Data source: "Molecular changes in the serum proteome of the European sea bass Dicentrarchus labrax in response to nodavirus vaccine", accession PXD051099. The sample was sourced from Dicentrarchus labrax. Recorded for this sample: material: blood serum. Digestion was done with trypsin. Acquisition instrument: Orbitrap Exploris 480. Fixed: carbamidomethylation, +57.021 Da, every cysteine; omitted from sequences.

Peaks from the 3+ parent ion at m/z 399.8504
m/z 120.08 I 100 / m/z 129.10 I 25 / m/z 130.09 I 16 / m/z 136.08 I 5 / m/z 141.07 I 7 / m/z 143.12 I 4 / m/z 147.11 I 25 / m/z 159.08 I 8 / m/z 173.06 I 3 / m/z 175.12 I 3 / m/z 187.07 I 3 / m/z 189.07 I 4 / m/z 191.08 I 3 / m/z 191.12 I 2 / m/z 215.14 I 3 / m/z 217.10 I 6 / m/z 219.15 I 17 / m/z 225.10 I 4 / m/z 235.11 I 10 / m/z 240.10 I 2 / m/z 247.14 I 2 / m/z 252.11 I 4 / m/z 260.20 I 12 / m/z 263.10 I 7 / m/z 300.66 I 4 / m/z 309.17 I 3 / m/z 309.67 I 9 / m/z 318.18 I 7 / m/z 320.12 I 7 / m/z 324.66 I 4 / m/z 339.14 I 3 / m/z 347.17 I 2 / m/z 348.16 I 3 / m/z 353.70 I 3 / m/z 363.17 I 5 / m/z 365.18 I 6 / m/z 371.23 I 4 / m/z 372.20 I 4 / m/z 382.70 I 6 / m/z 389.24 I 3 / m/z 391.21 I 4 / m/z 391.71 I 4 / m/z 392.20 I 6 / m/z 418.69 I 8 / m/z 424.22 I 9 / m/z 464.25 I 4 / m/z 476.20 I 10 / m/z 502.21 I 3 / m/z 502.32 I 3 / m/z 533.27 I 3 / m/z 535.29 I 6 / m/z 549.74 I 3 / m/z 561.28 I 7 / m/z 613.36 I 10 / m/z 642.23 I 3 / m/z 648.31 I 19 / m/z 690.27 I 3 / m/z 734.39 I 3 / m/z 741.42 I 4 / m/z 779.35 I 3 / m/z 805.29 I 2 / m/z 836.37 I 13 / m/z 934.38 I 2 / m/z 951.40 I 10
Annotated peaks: 147.11: y1 +K, 424.22: y3 +NY, 561.28: y4 +H, 648.31: y5 +S, 324.66: y5 2+, 779.35: y6 +M, 836.37: y7 +G, 418.69: y7 2+, 951.40: y8 +D, 476.20: y8 2+, 549.74: y9 2+ +F, 247.14: b2 +VF, 129.10: y1-H2O, 130.09: y1-NH3, 934.38: y8-NH3, 219.15: a2, 173.06: internal DG, 225.10: internal SH, 235.11: internal FD-CO, 252.11: internal HN, 263.10: internal FD, 320.12: internal FDG, 339.14: internal SHN, 502.21: internal SHNY, 120.08: immonium F, 136.08: immonium Y
First choice: VFDGMSHNYK
Assignment confidence: 99%
Mods: none
Formula: C53H76N14O16S
Theoretical neutral mass: 1196.5284 Da
Explained intensity: 65%
Protein's organism: Dicentrarchus labrax